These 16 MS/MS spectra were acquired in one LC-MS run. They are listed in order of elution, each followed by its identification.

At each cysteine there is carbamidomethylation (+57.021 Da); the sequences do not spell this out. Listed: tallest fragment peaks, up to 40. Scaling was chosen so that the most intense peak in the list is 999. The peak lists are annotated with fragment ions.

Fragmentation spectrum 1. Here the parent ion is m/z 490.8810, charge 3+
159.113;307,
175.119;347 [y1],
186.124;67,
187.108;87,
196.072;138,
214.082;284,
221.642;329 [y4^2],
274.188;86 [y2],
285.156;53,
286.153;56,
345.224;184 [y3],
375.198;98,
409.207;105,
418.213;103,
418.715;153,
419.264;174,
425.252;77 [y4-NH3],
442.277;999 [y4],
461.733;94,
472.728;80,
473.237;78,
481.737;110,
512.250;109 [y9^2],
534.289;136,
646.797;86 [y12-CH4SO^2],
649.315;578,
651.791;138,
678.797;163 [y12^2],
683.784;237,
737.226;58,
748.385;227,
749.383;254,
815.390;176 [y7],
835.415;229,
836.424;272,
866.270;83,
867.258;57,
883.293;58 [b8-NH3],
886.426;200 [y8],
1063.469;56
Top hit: NGM(+15.99)EHADEEPAVR
Confidence: 0.99
Mods: oxidation on M3
Share of listed intensity explained: 39%
Stretches of unproven order: G2-E4, D7-E9

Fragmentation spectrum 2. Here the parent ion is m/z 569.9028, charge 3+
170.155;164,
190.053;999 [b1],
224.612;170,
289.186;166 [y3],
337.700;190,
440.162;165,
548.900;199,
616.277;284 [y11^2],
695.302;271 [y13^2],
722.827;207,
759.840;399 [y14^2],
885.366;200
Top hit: (+42.01)-M(+15.99)EASHAM(+15.99)SQQDEAAK
Confidence: 0.90
Mods: acetylation on the N-terminus, oxidation on M1 and oxidation on M7
Share of listed intensity explained: 62%
Stretches of unproven order: A3-S4, H5-E12, A13-K15

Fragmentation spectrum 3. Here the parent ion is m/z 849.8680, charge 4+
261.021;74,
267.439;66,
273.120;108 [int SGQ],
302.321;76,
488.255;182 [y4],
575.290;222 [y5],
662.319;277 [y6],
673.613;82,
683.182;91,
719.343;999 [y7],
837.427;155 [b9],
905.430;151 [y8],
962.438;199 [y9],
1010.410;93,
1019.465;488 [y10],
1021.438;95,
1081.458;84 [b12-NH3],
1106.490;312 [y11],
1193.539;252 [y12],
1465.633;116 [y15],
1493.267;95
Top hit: VALSGHSGQGM(+15.99)GSDSGSSQGQSGQSSGGWGSSGQQR
Confidence: 0.90
Mods: oxidation on M11
Share of listed intensity explained: 84%
Stretches of unproven order: V1-Q9, G10-Q21, S22-Q24, G33-R36

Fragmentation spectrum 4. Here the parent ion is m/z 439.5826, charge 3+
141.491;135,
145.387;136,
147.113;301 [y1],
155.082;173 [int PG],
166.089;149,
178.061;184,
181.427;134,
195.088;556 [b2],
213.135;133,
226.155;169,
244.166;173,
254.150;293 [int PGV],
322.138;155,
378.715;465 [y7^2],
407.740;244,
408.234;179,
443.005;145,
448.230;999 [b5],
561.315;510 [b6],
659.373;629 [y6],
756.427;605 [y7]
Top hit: GHPGVIPPNSTLK
Confidence: 0.90
Mods: none
Share of listed intensity explained: 70%
Stretches of unproven order: G1-H2, P3-V5, P8-L12

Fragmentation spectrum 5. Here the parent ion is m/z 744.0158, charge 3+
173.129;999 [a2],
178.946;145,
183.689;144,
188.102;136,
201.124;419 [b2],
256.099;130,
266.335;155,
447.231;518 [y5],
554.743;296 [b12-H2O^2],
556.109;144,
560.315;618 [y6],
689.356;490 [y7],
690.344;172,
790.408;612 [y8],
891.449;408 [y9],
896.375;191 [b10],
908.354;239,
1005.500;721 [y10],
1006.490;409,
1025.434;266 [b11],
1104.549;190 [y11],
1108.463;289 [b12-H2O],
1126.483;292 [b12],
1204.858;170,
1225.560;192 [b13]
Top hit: SIEGSGHGGNETVNTTELSGGAR
Confidence: 0.90
Mods: none
Share of listed intensity explained: 78%
Stretches of unproven order: S1-I2, E3-N10, S19-R23

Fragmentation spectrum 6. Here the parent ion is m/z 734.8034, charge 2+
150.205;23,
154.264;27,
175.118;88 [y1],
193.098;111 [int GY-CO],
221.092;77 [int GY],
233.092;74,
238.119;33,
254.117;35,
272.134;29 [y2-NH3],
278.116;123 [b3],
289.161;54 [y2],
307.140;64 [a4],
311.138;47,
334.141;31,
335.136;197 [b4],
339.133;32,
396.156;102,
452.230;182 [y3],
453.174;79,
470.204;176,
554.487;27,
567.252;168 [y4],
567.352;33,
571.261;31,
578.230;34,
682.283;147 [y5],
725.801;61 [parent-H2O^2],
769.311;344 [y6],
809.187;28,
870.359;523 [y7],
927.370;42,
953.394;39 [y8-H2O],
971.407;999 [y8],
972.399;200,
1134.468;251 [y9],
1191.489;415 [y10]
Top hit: GGYGYTTSDDYNR
Confidence: 0.99
Mods: none
Share of listed intensity explained: 79%
Stretches of unproven order: G1-Y3

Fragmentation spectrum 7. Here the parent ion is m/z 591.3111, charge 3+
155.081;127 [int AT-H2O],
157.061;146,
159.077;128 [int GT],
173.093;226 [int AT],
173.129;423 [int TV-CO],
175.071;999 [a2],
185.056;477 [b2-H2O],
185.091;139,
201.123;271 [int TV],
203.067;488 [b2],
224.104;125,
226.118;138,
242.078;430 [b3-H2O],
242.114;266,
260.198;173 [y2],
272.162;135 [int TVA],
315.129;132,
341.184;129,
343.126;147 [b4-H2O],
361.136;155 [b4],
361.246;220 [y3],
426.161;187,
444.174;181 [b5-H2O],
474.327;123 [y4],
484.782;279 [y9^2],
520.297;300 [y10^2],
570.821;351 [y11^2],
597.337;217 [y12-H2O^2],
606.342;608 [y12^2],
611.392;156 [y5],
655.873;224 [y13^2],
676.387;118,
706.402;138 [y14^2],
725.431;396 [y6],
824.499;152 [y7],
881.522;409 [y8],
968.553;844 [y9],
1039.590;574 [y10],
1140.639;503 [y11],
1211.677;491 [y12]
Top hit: DSGTTVATASGVNHLTIK
Confidence: 0.99
Mods: none
Share of listed intensity explained: 88%
Stretches of unproven order: D1-S2, G3-T4, I17-K18

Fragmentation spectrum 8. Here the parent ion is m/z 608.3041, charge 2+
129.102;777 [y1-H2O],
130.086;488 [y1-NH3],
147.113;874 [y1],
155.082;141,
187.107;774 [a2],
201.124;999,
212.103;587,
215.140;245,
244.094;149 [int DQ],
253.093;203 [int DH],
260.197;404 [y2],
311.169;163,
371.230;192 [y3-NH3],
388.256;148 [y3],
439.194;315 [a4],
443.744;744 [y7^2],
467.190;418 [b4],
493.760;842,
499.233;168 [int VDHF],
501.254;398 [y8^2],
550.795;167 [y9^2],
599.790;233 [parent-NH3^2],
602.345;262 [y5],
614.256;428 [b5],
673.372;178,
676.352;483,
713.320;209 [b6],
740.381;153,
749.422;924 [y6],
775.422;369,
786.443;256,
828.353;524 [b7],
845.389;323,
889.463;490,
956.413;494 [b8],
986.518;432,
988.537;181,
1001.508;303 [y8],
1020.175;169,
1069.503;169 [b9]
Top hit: DVDHFVDQLK
Confidence: 0.99
Mods: none
Share of listed intensity explained: 62%
Stretches of unproven order: none

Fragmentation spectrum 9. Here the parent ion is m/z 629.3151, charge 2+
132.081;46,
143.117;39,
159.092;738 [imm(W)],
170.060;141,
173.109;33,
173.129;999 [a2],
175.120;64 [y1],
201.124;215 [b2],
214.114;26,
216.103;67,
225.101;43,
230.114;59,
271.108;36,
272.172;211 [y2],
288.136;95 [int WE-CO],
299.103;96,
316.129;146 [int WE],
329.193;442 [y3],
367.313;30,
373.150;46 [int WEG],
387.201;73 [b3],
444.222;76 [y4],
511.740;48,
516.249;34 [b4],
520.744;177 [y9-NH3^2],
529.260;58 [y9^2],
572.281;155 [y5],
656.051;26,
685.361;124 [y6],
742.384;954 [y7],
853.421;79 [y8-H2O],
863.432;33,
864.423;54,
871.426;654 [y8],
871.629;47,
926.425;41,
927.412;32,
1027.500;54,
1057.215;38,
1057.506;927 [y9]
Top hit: TVWEGLQDGPR
Confidence: 0.99
Mods: none
Share of listed intensity explained: 86%
Stretches of unproven order: T1-V2

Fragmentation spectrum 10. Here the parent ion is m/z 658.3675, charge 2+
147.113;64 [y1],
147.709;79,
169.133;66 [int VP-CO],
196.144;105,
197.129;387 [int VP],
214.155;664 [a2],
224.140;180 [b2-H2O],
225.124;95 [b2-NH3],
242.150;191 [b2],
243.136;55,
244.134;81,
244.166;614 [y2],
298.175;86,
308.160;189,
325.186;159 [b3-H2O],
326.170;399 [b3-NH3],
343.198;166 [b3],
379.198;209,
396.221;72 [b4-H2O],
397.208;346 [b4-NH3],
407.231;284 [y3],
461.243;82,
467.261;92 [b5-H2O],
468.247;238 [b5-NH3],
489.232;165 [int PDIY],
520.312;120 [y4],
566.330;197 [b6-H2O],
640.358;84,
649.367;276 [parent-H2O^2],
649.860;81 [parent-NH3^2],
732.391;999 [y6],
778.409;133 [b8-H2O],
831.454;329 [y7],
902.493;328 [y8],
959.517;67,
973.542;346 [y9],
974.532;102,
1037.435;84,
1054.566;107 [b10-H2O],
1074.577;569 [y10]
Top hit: QLTAAVPDIYPK
Confidence: 0.99
Mods: none
Share of listed intensity explained: 86%
Stretches of unproven order: Q1-L2, P7-D8

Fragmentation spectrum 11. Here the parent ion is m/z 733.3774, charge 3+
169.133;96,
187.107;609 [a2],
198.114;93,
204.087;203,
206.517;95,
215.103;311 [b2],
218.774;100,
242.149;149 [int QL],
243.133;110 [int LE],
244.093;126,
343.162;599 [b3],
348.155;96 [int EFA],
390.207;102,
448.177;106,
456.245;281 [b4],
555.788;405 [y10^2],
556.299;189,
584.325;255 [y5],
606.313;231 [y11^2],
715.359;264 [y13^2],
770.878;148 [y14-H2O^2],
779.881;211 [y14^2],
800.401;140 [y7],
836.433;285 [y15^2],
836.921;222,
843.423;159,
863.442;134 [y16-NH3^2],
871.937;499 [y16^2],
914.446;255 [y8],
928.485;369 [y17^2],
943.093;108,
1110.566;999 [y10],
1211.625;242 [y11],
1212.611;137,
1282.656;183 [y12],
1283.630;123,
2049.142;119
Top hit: DVQLALEFATPVNTDGRHSK
Confidence: 0.99
Mods: none
Share of listed intensity explained: 77%
Stretches of unproven order: D1-V2, P11-V12, T14-D15, G16-K20

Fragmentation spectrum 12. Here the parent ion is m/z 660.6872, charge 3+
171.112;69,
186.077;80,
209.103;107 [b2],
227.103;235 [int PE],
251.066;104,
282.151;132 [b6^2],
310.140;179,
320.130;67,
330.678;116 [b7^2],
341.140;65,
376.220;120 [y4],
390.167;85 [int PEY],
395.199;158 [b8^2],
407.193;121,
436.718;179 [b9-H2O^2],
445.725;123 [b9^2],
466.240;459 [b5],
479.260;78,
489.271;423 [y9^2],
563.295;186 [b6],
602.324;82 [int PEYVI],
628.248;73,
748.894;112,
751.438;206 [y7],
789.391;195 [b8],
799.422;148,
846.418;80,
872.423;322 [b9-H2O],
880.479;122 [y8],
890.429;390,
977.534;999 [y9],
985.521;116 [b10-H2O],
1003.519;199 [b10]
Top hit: HALSGPPETLPEYVIAASK
Confidence: 0.99
Mods: none
Share of listed intensity explained: 74%
Stretches of unproven order: H1-A2, L3-G5, Y13-I15, A16-K19

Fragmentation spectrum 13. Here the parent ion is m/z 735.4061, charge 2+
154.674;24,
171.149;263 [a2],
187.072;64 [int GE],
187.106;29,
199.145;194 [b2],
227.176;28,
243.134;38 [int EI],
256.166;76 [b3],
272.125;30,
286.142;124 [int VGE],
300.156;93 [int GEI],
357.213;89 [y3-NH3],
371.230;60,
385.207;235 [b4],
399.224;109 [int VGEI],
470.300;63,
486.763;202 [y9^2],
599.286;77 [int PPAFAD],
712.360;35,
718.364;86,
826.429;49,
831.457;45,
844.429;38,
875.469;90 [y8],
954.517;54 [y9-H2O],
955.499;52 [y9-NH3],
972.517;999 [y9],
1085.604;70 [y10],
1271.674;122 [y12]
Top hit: VVGEIPPAFADLNK
Confidence: 0.90
Mods: none
Share of listed intensity explained: 86%
Stretches of unproven order: P7-K14

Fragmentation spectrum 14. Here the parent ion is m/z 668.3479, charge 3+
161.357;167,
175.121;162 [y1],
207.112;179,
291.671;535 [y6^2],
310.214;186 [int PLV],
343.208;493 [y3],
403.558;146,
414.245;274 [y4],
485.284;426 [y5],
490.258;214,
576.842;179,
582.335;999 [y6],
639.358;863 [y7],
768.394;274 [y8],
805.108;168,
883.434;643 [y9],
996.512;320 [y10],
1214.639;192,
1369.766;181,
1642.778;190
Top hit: SGYPLVTAFAIDEGPAAPAR
Confidence: 0.99
Mods: none
Share of listed intensity explained: 76%
Stretches of unproven order: S1-A10, P18-A19

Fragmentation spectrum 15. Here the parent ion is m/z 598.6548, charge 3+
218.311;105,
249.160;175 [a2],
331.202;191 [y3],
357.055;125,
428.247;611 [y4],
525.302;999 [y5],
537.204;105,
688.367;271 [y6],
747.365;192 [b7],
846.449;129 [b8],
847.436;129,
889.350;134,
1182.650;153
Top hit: LYDQGGLVFLYPPPSK
Confidence: 0.90
Mods: none
Share of listed intensity explained: 77%
Stretches of unproven order: L1-L7, F9-L10, P14-K16

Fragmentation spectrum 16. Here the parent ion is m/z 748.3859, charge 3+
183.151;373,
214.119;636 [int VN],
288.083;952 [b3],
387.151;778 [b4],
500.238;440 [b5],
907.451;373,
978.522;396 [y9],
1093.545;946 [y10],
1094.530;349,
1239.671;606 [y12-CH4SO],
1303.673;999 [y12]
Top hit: DGDVIVNVQPIDAGWM(+15.99)IGTVK
Confidence: 0.90
Mods: oxidation on M16
Share of listed intensity explained: 84%
Stretches of unproven order: D1-D3, V6-Q9, P10-I11, A13-K21

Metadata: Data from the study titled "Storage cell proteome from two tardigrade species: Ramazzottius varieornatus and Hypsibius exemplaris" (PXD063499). The study covers Ramazzottius varieornatus and Hypsibius exemplaris. Storage cells from 100 starved adults per replicate isolated in HBSS, filtered (35 µm), processed with iST kit (lysis, trypsin digestion); nanoLC C18 120 min gradient, Orbitrap Exploris 480 with FAIMS (CV -45/-60), DDA HCD. Conditions of this sample: material: storage cells; treatment: starved 48 h. The proteins had been digested by trypsin. Fragmentation was carried out by HCD, with Orbitrap Exploris 480 as the instrument.